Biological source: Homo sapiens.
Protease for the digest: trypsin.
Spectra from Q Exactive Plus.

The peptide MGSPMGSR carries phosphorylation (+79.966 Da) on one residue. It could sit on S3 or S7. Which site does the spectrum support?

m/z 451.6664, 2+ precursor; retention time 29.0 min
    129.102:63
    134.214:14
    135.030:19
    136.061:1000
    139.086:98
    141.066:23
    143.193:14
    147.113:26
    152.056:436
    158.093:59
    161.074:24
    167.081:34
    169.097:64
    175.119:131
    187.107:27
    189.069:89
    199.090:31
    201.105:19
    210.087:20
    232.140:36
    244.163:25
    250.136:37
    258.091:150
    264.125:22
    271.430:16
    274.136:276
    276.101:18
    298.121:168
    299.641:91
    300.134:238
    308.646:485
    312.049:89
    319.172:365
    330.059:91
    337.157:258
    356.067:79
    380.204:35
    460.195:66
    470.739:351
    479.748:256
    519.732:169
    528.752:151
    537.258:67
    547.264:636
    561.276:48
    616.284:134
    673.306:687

Modification at S3 explains y5++ at 274.136, y3 at 319.172 and y5 at 547.264; modification at S7 does not. Site = S3; peptide = MGS(ph)PMGSR.

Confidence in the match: 99%
Peaks accounted for:
158.093 y1-NH3
161.074 a2
175.119 y1
189.069 b2
258.091 b3-H3PO4
274.136 y5++
276.101 int. MGS
308.646 y6-H3PO4++
319.172 y3
337.157 y7-H3PO4++
356.067 b3
547.264 y5
616.284 y6-H3PO4
673.306 y7-H3PO4